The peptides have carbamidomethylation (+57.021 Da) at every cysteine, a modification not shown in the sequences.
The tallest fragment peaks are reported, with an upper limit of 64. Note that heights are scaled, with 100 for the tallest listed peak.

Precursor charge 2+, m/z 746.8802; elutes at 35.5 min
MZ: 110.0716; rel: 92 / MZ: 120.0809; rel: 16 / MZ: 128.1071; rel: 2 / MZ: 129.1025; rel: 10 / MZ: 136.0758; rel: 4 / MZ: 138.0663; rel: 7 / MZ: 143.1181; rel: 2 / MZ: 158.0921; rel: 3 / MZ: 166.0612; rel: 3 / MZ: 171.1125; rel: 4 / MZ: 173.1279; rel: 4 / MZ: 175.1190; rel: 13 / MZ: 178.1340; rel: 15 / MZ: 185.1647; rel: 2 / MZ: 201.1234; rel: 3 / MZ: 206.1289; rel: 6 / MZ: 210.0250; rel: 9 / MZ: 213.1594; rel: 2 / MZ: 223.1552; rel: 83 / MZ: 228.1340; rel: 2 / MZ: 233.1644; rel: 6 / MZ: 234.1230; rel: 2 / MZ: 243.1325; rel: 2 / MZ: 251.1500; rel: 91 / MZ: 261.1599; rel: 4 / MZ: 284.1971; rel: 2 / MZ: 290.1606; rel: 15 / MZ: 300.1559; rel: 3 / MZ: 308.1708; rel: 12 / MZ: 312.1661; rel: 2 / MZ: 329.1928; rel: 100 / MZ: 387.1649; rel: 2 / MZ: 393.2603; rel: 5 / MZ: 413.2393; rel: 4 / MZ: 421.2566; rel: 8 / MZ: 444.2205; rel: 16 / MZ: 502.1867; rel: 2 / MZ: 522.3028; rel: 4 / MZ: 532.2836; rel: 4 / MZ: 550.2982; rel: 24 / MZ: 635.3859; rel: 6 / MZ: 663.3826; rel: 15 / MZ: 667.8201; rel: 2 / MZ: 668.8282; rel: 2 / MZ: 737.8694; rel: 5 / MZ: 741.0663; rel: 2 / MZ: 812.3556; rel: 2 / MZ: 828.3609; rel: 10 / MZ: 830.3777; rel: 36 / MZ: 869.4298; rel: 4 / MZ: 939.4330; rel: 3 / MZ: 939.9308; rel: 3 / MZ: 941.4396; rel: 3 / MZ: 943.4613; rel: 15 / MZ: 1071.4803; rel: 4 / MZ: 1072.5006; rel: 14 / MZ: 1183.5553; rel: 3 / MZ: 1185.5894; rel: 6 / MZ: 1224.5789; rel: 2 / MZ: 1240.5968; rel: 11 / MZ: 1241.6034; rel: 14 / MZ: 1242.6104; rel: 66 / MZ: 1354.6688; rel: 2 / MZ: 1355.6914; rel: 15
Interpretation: HLGLEIPAW[Dioxidation]DGPR (85%) / anything else (15%)
Elemental formula: C67H101N19O20
Intensity explained: 80%
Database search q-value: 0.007
Organism: Homo sapiens
Precursor neutral mass: 1491.746 Da
Assigned peaks: 175.1190 is y1, 329.1928 is y3, 444.2205 is y4, 830.3777 is y7, 943.4613 is y8, 1072.5006 is y9, 1185.5894 is y10, 1242.6104 is y11, 1355.6914 is y12, 251.1500 is b2, 308.1708 is b3, 421.2566 is b4, 550.2982 is b5, 663.3826 is b6, 158.0921 is y1-NH3, 312.1661 is y3-NH3, 290.1606 is b3-H2O, 532.2836 is b5-H2O, 223.1552 is a2, 393.2603 is a4, 522.3028 is a5, 635.3859 is a6, 737.8694 is prec-H2O^2, 143.1181 is int(LG-CO), 171.1125 is int(LG), 243.1325 is int(LE), 284.1971 is int(LGL), 300.1559 is int(GLE), 387.1649 is int(PAW[Dioxidation]), 413.2393 is int(LGLE), 110.0716 is immonium H

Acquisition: Sample: Homo sapiens. The peptides come from proteins digested with trypsin. The peptide ions were fragmented by HCD; the mass spectrometer was Q Exactive HF.